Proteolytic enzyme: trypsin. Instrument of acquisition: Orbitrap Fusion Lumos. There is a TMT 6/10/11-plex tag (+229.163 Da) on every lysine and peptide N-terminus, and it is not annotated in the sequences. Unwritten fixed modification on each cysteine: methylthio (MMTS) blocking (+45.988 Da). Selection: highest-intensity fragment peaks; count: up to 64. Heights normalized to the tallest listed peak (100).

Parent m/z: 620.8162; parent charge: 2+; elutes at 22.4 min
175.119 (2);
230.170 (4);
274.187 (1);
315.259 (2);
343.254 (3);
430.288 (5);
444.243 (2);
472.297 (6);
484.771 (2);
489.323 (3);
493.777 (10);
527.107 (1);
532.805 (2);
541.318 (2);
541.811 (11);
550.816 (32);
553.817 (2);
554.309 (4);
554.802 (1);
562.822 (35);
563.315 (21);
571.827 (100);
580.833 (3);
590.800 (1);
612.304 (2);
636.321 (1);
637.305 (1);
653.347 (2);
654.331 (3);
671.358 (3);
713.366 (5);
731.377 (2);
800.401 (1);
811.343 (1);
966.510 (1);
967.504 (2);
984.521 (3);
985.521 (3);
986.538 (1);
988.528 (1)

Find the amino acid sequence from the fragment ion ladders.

The precursor appears at m/z 620.8162 with charge 2+; its neutral mass is 1239.618 Da.

Series: y; read from: C-terminus; start: water plus a proton (19.018):
y1 175.119: +156.101 = R
y2 274.187: +99.068 = V
y3 430.288: +156.101 = R
End of the y ladder to MH+: 810.34 = a gap that this step does not resolve

The b series is read from the N-terminus and starts from a proton (1.007):
b1 343.254: +342.247 = L/I with the terminal +229.16
b2 472.297: +129.043 = E
b? 811.343: +339.046 = a gap that this step does not resolve
MH+ - H2O - last b ion: 411.27 = a gap that this step does not resolve

Reading, N- to C-terminus: LE<gap 339.046>RVR (unresolved stretches are given as masses). Each L may be isoleucine.

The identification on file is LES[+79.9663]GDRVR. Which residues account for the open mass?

- S[+79.9663]GD: calculated 339.047, observed 339.046
Peptide mass: 1239.618 Da (calculated).

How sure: 99%
Peak labels: 175.12 y1, 230.17 whole tag, 274.19 y2, 315.26 a1, 343.25 b1, 430.29 y3, 472.30 b2, 484.77 b7-H3PO4²⁺, 541.32 b3-H3PO4, 571.83 prec-H3PO4²⁺, 612.30 prec-NH3²⁺, 671.36 y6-H3PO4, 713.37 b5-H3PO4, 800.40 y7-H3PO4, 811.34 b5